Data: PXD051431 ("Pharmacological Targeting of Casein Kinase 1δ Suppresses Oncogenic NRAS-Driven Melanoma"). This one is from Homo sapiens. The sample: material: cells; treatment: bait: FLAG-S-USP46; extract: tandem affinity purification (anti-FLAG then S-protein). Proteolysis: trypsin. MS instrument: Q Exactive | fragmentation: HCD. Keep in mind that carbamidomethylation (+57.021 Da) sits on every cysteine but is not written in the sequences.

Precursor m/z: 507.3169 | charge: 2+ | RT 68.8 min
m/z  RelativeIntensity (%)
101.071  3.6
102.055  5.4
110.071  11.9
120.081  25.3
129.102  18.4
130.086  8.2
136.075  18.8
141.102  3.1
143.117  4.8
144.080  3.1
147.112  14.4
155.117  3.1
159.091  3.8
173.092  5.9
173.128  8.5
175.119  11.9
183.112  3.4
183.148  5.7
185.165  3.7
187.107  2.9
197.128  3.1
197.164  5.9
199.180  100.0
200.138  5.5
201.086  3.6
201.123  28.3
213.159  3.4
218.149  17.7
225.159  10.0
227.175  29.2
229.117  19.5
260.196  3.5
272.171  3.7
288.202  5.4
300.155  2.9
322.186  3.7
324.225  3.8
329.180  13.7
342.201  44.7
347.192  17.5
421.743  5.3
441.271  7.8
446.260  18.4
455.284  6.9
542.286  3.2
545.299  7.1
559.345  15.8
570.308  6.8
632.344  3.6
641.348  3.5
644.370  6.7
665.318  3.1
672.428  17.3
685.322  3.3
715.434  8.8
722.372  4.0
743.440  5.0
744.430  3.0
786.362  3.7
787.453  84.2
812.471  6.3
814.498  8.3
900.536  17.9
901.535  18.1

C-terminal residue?
Residue: lysine (K).

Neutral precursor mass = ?
By the relation M = (m/z − 1.00728) × 2, M is 1012.619 Da.

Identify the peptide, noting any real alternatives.
LLDLLVEAK
Confidence: 0.99

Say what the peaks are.
147.112 (y1), 218.149 (y2), 347.192 (y3), 446.260 (y4), 559.345 (y5), 672.428 (y6), 787.453 (y7), 900.536 (y8), 227.175 (b2), 342.201 (b3), 455.284 (b4), 129.102 (y1-H2O), 130.086 (y1-NH3), 200.138 (y2-H2O), 201.123 (y2-NH3), 329.180 (y3-H2O), 199.180 (a2), 173.092 (int(EA-CO)), 185.165 (int(LV-CO)), 201.086 (int(EA)), 213.159 (int(LV)), 229.117 (int(LD)), 300.155 (int(VEA)), 441.271 (int(DLLV)), 102.055 (imm E), 901.535 (y8 isotope)